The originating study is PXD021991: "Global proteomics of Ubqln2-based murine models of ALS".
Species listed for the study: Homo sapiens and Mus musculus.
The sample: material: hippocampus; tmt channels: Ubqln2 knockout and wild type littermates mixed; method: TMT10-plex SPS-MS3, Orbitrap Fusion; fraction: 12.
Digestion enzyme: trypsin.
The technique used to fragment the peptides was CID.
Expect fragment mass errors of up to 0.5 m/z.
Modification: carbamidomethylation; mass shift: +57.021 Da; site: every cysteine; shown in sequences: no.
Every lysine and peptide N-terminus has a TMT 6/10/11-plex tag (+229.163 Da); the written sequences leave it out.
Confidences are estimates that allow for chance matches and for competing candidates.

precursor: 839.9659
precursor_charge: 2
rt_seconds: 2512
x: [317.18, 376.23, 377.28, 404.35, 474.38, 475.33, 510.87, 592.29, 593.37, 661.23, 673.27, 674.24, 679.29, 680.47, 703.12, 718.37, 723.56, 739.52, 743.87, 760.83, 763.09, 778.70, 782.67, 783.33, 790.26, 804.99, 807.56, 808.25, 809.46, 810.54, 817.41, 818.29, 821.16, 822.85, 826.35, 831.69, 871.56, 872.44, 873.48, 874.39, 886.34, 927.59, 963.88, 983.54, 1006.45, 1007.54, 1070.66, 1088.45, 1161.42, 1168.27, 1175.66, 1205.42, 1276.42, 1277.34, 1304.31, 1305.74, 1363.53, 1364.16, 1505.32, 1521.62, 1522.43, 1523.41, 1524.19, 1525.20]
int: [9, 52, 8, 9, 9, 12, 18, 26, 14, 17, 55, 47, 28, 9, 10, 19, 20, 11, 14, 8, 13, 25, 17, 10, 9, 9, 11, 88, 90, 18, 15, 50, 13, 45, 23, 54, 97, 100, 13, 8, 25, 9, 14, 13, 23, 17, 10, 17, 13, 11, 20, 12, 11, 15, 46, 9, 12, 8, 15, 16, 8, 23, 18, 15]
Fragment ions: 475.33 is y2, 673.27 is y4, 871.56 is y6, 317.18 is b1, 592.29 is b4, 679.29 is b5, 808.25 is b6, 1006.45 is b8, 983.54 is y7-NH3, 661.23 is b5-H2O, 790.26 is b6-H2O, 376.23 is y1 or a2, 680.47 is b5 isotope, 1007.54 is b8 isotope
ID: SSTSSEPTPTVK
Est. probability: 99%
Runners-up: none close
Modified residues: only the fixed ones | Elemental formula: C66[13C]8H125N15[15N]2O26 | Theoretical neutral mass: 1677.9191 Da | Backbone bonds with an ion: 6 of 11 | Precursor neutral mass: 1677.917 Da | Residues whose order the peaks leave open: S2-S4, P7-T8, P9-T10, V11-K12